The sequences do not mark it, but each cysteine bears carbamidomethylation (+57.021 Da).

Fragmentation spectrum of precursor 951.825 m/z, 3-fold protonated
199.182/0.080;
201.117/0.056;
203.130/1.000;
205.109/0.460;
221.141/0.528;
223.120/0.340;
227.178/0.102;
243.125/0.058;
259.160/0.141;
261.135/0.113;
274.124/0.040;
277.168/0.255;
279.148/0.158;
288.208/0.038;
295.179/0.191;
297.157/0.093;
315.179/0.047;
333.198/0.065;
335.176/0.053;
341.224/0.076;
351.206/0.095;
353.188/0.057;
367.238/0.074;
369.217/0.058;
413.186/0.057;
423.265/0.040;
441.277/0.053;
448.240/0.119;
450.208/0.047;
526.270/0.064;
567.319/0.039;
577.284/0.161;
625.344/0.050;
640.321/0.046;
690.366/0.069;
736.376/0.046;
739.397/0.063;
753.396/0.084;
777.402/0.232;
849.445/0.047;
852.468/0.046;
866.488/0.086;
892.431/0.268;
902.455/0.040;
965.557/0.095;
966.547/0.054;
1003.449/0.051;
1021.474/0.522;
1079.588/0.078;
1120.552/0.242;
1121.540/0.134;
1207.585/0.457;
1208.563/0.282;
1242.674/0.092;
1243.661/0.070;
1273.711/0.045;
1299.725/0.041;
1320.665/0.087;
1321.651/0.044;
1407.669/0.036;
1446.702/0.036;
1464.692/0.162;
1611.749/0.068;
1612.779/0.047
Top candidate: LLNPEWLVNYFGSLSVEDSLECLR
Estimated confidence: 0.99
Close rivals: none found
Chemical formula: C129H197N31O40S
Calculated monoisotopic mass: 2852.4055 Da
Cleavages seen: 21 of 23
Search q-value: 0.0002
Protein: Clathrin heavy chain 1 (CLTC, Q00610)
Taxon: Homo sapiens
Peak identities: 1021.474 (y8), 1207.585 (y10), 1208.563 (y20^2), 892.431 (y7), 1120.552 (y9), 777.402 (y6), 1464.692 (y13), 577.284 (y4), 448.240 (y3), 227.178 (b2), 965.557 (b8), 1242.674 (b10), 1320.665 (y11), 866.488 (b7), 753.396 (b6), 199.182 (a2), 1079.588 (b9), 341.224 (b3), 690.366 (y5), 1611.749 (y14), 526.270 (int(PEWL)), 413.186 (int(PEW)), 1003.449 (y8-H2O), 625.344 (int(PEWLV)), 849.445 (b7-NH3), 736.376 (b6-NH3), 274.124 (int(CL)), 567.319 (b5), 288.208 (y2), 1407.669 (y12), 1446.702 (y13-H2O)

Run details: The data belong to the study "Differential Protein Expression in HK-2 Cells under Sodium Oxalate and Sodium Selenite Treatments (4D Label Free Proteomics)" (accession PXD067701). Sampled organism(s): Homo sapiens. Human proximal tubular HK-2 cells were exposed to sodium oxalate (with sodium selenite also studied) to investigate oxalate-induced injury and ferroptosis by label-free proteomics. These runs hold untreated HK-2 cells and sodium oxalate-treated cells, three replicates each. The sample: strain: HK-2; material: cells. Enzymatic digestion was performed using trypsin. Acquisition: HCD on Q Exactive.